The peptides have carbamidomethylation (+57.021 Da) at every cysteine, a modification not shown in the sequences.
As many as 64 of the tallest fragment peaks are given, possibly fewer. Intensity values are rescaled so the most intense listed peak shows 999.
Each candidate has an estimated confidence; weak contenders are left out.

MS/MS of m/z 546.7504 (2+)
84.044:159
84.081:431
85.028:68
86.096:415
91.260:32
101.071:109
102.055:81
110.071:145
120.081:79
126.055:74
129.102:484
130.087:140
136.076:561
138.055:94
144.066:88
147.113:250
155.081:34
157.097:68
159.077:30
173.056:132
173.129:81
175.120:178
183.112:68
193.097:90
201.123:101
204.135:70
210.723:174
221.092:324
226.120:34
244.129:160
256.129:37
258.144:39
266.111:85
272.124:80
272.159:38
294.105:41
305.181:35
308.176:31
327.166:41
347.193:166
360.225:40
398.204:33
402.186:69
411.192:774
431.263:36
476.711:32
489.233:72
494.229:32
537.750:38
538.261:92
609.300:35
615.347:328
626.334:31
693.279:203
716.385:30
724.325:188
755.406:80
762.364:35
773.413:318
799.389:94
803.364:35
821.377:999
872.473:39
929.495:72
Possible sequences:
1) DGVPGGPGETGK with a sodium ion in place of a proton (+21.982 Da); the site is not settled: 90%
Protein match: Collagen alpha-3(VI) chain (COL6A3, P12111); Position in protein: 2185-2196; Organism: Homo sapiens; Observed mass: 1091.486 Da
Ions assigned: immonium K-NH3 84.081, y1-H2O+ 129.102, y1-NH3+ 130.087, y1+ 147.113, b2+ 173.056, y2+ 204.135, a3+ 244.129, b3+ 272.124, y3+ 305.181, y9-H2O++ 402.186, y9++ 411.192, y11++ 489.233, precursor-H2O++ 537.750, y8+ 724.325, y9-H2O+ 803.364, y9+ 821.377

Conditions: This sample is of Homo sapiens origin. Sample details: material: aortic valve leaflet; extract: 4 M guanidine hydrochloride extract (core matrisome), deglycosylated. Protease: trypsin. For these measurements the instrument was Q Exactive HF and fragmentation was done by HCD.